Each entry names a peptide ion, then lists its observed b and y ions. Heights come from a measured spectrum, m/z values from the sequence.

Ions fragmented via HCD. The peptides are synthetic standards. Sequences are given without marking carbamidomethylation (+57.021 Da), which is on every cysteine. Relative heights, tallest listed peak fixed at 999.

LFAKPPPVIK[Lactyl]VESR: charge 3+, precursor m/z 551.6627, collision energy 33
803.462[999] [y6],690.378[941] [y5]
490.262[764] [y4],327.702[626] [b6++]
597.348[501] [y10++],850.519[407] [b8]
262.151[385] [y2],391.194[314] [y3]
548.822[312] [y9++],175.119[276] [y1]
261.160[249] [b2],376.229[224] [b7++]
1193.689[164] [y10],999.583[160] [y8]
1096.636[136] [y9],963.603[134] [b9]
500.295[120] [y8++],654.397[113] [b6]
902.531[103] [y7],557.345[103] [b5]
345.693[65] [y5++],402.235[60] [y6++]
661.396[36] [y11++],425.763[36] [b8++]
460.292[36] [b4]

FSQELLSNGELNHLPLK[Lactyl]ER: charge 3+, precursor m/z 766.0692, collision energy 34
714.414[999] [y5],789.915[346] [y13++]
827.499[289] [y6],846.457[261] [y14++]
964.557[229] [y7],175.119[191] [y1]
1078.600[171] [y8],902.999[133] [y15++]
746.399[119] [y12++],1191.684[99] [y9]
492.209[85] [b4],967.521[77] [y16++]
235.108[72] [b2],689.378[65] [y11++]
1578.823[61] [y13],304.162[56] [y2]
363.166[52] [b3],1377.749[47] [y11]
504.278[42] [y3],1320.727[38] [y10]
1491.791[28] [y12],596.346[27] [y9++]
482.782[25] [y7++],1691.907[24] [y14]
1075.066[23] [y18++],539.804[23] [y8++]
617.362[23] [y4],605.293[22] [b5]
660.867[17] [y10++],1332.643[15] [b12]

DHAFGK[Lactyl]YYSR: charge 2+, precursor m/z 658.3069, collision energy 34
253.093[999] [b2],1063.521[874] [y8]
992.484[748] [y7],324.130[462] [b3]
845.415[416] [y6],175.119[75] [y1]
588.278[73] [y4],600.793[67] [y9++]
788.394[57] [y5],425.214[41] [y3]
728.336[35] [b6],471.199[34] [b4]
262.151[26] [y2],891.400[18] [b7]
528.220[15] [b5],571.251[15] [b9++]
1054.463[14] [b8]

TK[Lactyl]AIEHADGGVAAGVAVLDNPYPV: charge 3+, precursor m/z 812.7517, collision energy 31
215.139[999] [y2],675.836[217] [b14++]
611.807[158] [b12++],1222.606[103] [b12]
475.255[95] [y4],1052.501[90] [b10]
647.325[82] [b13++],373.208[82] [b3]
725.370[80] [b15++],615.335[77] [b5]
576.288[74] [b11++],704.325[63] [y6]
1350.665[58] [b14],1151.569[48] [b11]
760.889[46] [b16++],526.754[44] [b10++]
302.171[40] [b2],752.394[37] [b6]
1619.839[30] [b17],498.243[25] [b9++]
589.298[20] [y5],938.458[19] [b8]
1293.643[18] [b13],378.202[17] [y3]
1030.026[17] [b21++],1732.923[16] [b18]
486.292[16] [b4],1111.558[15] [b22++]
916.477[12] [y8],817.409[12] [y7]
1520.770[9] [b16],1449.733[8] [b15]
987.515[6] [y9]

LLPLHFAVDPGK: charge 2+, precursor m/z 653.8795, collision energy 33
301.187[999] [y3],147.113[200] [y1]
204.134[195] [y2],227.175[168] [b2]
733.388[80] [y7],870.447[75] [y8]
324.228[67] [b3],435.727[64] [y8++]
586.320[56] [y6],574.371[39] [b5]
416.214[32] [y4]

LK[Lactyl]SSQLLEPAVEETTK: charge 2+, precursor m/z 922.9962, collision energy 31
874.452[999] [y8],314.207[578] [b2]
401.239[555] [b3],1116.578[352] [y10]
607.293[240] [y5],729.414[192] [b6]
1003.494[191] [y9],478.251[184] [y4]
616.330[163] [b5],1531.785[155] [y14]
248.160[153] [y2],147.113[149] [y1]
1229.662[144] [y11],706.362[85] [y6]
1444.753[83] [y13],1357.721[72] [y12]
349.208[44] [y3],488.271[41] [b4]
558.793[32] [y10++],842.498[28] [b7]
437.729[23] [y8++],679.364[21] [y12++]
866.454[14] [y15++],849.943[9] [b15++]
971.541[5] [b8]

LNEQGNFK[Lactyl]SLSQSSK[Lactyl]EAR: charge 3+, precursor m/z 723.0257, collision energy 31
749.379[999] [y6],964.469[758] [y8]
1164.585[441] [y10],662.347[416] [y5]
246.156[403] [y2],877.437[389] [y7]
375.193[351] [y6++],375.199[351] [y3]
228.134[316] [b2],175.119[293] [y1]
803.368[275] [b7],357.177[185] [b3]
575.315[155] [y4],1077.553[144] [y9]
485.235[119] [b4],502.246[80] [b8++]
1364.702[60] [y11],1003.484[56] [b8]
682.854[55] [y11++],542.257[51] [b5]
1511.770[33] [y12],331.677[31] [y5++]
1090.516[30] [b9],1203.600[20] [b10]
482.738[16] [y8++],545.762[15] [b9++]
188.103[14] [y3++],1290.632[14] [b11]
896.939[13] [b15++],645.820[8] [b11++]
439.222[8] [y7++],1027.493[4] [y17++]

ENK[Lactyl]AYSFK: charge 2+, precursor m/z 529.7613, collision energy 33
615.314[999] [y5],381.213[847] [y3]
544.277[829] [y4],147.113[671] [y1]
294.181[446] [y2],815.430[363] [y6]
444.209[115] [b3],408.219[95] [y6++]
929.473[81] [y7],244.093[50] [b2]
465.240[31] [y7++],515.246[25] [b4]

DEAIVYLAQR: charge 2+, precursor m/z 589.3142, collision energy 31
245.077[999] [b2],175.119[973] [y1]
316.114[921] [b3],749.430[606] [y6]
650.362[424] [y5],429.198[251] [b4]
862.515[224] [y7],303.178[175] [y2]
487.299[148] [y4],528.266[134] [b5]
375.219[130] [y6++],374.215[98] [y3]
933.552[41] [y8],691.330[16] [b6]

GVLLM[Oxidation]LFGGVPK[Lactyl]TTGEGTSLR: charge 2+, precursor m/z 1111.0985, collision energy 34
1218.632[999] [y11],1431.744[420] [y14]
1578.812[261] [y15],1374.722[161] [y13]
270.181[140] [b3],1691.896[106] [y16]
533.304[103] [y5],530.301[93] [b5]
175.119[66] [y1],921.464[62] [y9]
1317.701[57] [y12],820.416[52] [y8]
383.265[42] [b4],719.368[34] [y7]
157.097[31] [b2],643.385[26] [b6]
904.496[24] [b9],1838.932[20] [y17]
375.235[20] [y3],288.203[20] [y2]
609.820[20] [y11++],1003.565[16] [b10]
1121.580[15] [y10]

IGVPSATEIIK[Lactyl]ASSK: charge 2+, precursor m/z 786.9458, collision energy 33
652.359[999] [y12++],1303.710[848] [y12]
1206.658[609] [y11],1048.589[447] [y9]
1119.626[428] [y10],592.330[399] [y5]
705.414[378] [y6],947.541[322] [y8]
818.498[317] [y7],171.113[284] [b2]
392.214[193] [y4],321.177[130] [y3]
270.181[118] [b3],234.145[99] [y2]
147.113[75] [y1],701.893[50] [y13++]
1459.800[33] [y14],525.303[25] [b6]
367.234[24] [b4],454.266[17] [b5]
524.798[13] [y9++]

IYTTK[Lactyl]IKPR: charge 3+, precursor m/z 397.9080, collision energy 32
458.285[999] [y7++],539.816[635] [y8++]
272.172[435] [y2],513.351[345] [y4]
407.761[340] [y6++],175.119[290] [y1]
400.267[244] [y3],357.237[208] [y5++]
713.467[202] [y5],814.515[188] [y6]
277.155[74] [b2],915.562[37] [y7]
257.179[24] [y4++],509.303[10] [b8++]
679.366[5] [b5],136.589[3] [y2++]

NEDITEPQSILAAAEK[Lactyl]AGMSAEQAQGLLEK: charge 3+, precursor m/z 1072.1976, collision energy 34
359.120[999] [b3],244.093[928] [b2]
1173.611[785] [y11],559.345[734] [y5]
1361.673[705] [y13],389.239[519] [y3]
758.441[499] [y7],1432.710[482] [y14]
1015.542[421] [y9],1086.579[377] [y10]
687.404[348] [y6],886.499[327] [y8]
276.155[318] [y2],702.294[291] [b6]
147.113[256] [y1],472.204[250] [b4]
1304.651[181] [y12],573.251[125] [b5]
1127.521[107] [b10],1240.606[106] [b11]
502.324[79] [y4],1761.869[74] [y16]
1014.437[67] [b9],1453.717[60] [b14]

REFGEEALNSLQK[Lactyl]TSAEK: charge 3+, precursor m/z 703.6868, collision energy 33
147.113[999] [y1],276.155[862] [y2]
819.363[499] [b7],748.326[301] [b6]
932.447[266] [b8],735.388[213] [y6]
535.272[161] [y5],619.283[143] [b5]
1177.606[128] [y10],434.225[117] [y4]
368.198[105] [y6++],432.227[97] [y7++]
1063.563[96] [y9],1133.522[94] [b10]
976.531[84] [y8],1046.490[64] [b9]
567.265[56] [b10++],1374.665[52] [b12]
347.193[44] [y3],433.219[36] [b3]